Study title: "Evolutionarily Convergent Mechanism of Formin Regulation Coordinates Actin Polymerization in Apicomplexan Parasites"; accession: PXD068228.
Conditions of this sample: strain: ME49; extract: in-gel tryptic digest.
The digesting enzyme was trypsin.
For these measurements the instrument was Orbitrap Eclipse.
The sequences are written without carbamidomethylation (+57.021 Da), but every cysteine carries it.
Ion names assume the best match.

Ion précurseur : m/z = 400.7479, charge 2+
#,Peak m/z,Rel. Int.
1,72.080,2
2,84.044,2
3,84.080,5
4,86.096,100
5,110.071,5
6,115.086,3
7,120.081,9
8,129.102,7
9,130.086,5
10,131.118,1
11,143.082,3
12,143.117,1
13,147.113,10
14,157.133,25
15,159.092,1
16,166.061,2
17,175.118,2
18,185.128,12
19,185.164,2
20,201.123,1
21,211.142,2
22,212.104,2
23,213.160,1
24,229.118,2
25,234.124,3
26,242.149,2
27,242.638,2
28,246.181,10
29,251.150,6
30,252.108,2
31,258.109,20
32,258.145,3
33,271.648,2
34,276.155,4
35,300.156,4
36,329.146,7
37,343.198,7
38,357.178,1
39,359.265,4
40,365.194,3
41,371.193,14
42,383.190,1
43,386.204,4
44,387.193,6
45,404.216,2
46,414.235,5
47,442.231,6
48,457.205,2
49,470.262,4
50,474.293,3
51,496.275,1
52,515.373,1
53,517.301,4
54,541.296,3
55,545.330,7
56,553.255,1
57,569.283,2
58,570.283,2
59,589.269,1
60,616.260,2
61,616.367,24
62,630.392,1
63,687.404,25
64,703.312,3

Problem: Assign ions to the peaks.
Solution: 72.080 (immonium V) | 84.080 (immonium K-17) | 86.096 (immonium L/I) | 115.086 (AA-28 internal) | 129.102 (y1-18) | 130.086 (y1-17) | 143.082 (AA internal) | 147.113 (y1) | 157.133 (a2) | 185.128 (b2) | 185.164 (LV-28 internal) | 201.123 (DL-28 internal) | 213.160 (LV internal) | 229.118 (DL internal) | 246.181 (y2) | 258.109 (AAD internal) | 300.156 (ADL internal) | 329.146 (AAAD internal) | 359.265 (y3) | 371.193 (AADL internal) | 414.235 (a5) | 442.231 (b5) | 474.293 (y4) | 545.330 (y5) | 616.367 (y6) | 687.404 (y7)

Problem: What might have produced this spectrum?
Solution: LAAADLVK
Certainty: confident